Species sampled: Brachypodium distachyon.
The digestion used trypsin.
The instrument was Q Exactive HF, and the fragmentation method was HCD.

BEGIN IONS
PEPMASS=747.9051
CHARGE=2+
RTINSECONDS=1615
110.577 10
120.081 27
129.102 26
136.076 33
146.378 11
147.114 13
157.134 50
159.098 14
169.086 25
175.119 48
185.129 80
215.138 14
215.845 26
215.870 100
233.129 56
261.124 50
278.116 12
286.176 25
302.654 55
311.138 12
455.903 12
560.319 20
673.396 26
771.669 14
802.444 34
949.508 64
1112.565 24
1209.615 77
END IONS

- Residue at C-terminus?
  R (arginine).

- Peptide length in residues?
  Residues: 13.

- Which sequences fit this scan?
  ALTPYFELTNAVR
Chance of being right: 99%

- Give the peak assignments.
  F immonium = 120.081, Y immonium = 136.076, a2 = 157.134, y1 = 175.119, b2 = 185.129, internal LT = 215.138, internal PY-CO = 233.129, internal PY = 261.124, b3 = 286.176, internal YF = 311.138, y5 = 560.319, y6 = 673.396, y7 = 802.444, y8 = 949.508, y9 = 1112.565, y10 = 1209.615

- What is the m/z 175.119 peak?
  The signal at m/z 175.119 corresponds to y1, namely the last residue (R), charge 1+.

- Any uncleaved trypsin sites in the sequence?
  The peptide contains none.

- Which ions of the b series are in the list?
  b2 and b3.

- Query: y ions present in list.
  y1, y5, y6, y7, y8, y9 and y10.